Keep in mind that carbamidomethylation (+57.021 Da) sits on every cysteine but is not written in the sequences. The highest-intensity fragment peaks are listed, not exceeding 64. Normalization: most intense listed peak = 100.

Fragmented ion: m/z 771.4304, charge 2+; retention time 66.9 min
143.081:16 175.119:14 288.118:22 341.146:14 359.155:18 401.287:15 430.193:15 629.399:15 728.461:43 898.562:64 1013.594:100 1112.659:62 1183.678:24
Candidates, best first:
  AASEAVDGLVDIIIR 99%
Calculated monoisotopic mass: 1540.8461 Da | Bond coverage: 9 of 14 | Protein match: DNA-binding protein HU-beta (RAM_08760, A0A9R0NTC0) | Location: 20-34 | Species: Amycolatopsis mediterranei | Precursor neutral mass: 1540.846 Da | Residues whose order the peaks leave open: S3-E4, G8-L9, D11-I12
Marked peaks:
- y9, 1013.594
- y8, 898.562
- y10, 1112.659
- y6, 728.461
- ASE internal, 288.118
- b4, 359.155
- b2, 143.081
- b5, 430.193
- y5, 629.399
- y3, 401.287
- b4-H2O, 341.146
- y1, 175.119

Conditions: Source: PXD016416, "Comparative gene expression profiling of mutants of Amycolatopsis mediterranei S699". Species of origin: Amycolatopsis mediterranei S699. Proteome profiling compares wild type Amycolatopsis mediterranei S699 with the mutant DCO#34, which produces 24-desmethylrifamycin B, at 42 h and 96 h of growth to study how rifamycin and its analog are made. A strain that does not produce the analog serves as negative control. Digestion of the proteins employed trypsin. Acquisition instrument: Q Exactive.